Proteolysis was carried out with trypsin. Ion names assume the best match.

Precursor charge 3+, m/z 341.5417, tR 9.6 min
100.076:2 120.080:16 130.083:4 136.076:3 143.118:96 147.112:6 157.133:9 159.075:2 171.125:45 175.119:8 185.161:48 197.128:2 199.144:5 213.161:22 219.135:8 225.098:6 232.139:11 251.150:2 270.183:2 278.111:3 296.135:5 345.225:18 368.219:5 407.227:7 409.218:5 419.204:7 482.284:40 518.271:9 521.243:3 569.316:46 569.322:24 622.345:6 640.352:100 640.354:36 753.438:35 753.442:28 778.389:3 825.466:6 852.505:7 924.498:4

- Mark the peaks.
  a_2 143.118, int(AS) 159.075, y_1 175.119, int(VV) 199.144, int(VL) 213.161, int(SH) 225.098, y_2 232.139, int(HL) 251.150, b_3 270.183, int(ASH) 296.135, y_3 345.225, y_7-H2O++ 368.219, int(LASH) 409.218, y_4 482.284, y_5 569.316, y_6-H2O 622.345, y_6 640.352, y_7 753.438, y_8 852.505

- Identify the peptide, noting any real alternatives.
  AVVLASHLGR (firm)

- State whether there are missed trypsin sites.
  Missed sites: 0.

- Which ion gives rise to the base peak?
  The m/z 640.352 peak is y_6, meaning the last 6 residues (ASHLGR), charge 1+.